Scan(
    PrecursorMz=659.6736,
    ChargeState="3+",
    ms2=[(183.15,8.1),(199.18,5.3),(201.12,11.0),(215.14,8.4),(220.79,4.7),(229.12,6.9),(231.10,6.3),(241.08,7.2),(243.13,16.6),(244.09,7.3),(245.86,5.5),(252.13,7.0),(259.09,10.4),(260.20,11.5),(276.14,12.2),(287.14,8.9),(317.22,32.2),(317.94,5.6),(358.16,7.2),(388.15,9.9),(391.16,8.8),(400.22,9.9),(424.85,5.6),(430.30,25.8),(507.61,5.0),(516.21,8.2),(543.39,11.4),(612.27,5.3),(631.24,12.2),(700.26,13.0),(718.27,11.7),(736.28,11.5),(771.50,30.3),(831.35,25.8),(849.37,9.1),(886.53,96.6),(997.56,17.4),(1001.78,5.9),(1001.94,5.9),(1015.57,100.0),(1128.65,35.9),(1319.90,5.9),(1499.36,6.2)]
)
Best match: EEFQDSILEDLDLLGIK
Estimated confidence: near certain
Modifications: none | Molecular formula: C88H141N19O32 | Monoisotopic mass: 1975.9990 Da | Precursor mass error: -0.0 ppm | Share of listed intensity explained: 84% | Protein's organism: Saccharomyces cerevisiae | Order not fixed by the main ion series: F3-S6, L11-D12, I16-K17
Peaks accounted for:
260.20	y2
317.22	y3
430.30	y4
543.39	y5
771.50	y7
886.53	y8
1015.57	y9
1128.65	y10
259.09	b2
736.28	b6
849.37	b7
997.56	y9-H2O
241.08	b2-H2O
388.15	b3-H2O
516.21	b4-H2O
631.24	b5-H2O
718.27	b6-H2O
831.35	b7-H2O
231.10	a2
201.12	int SI
215.14	int LE-CO
229.12	int DL
243.13	int LE
244.09	int QD
276.14	int FQ
358.16	int LED
391.16	int FQD

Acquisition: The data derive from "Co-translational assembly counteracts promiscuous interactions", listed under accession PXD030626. The biological source of the sample is Saccharomyces cerevisiae. Protease used: trypsin. What were the spectra measured on? Orbitrap Fusion Lumos. Charge deconvolution was applied to those fragments whose charge was readable.